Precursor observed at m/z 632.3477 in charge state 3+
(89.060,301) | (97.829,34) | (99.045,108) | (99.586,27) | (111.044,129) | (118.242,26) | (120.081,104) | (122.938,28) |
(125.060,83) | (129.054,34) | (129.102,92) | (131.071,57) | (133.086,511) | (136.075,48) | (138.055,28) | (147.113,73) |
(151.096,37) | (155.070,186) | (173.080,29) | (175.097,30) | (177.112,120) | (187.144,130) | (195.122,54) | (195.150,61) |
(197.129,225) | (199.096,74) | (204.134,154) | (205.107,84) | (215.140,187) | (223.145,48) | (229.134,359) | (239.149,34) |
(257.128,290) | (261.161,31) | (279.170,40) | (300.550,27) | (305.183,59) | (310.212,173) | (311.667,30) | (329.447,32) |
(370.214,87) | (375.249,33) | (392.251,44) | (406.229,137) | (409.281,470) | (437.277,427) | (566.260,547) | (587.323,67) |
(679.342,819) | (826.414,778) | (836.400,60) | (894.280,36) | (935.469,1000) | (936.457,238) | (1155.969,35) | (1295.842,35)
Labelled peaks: -
Possible identities: no reliable match
Measured neutral mass: 1894.021 Da

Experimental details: Sample origin: Flavobacterium johnsoniae. Sample conditions: strain: CJ1827 (streptomycin-resistant derivative of ATCC 17061); material: cell lysate; medium: Casitone Yeast Extract (CYE); extract: anti-GFP co-immunoprecipitation after DSSO cross-linking. Proteins were proteolysed with trypsin. The spectra were recorded on Q Exactive Plus. The software merged each recognised isotope cluster into one peak at charge 1.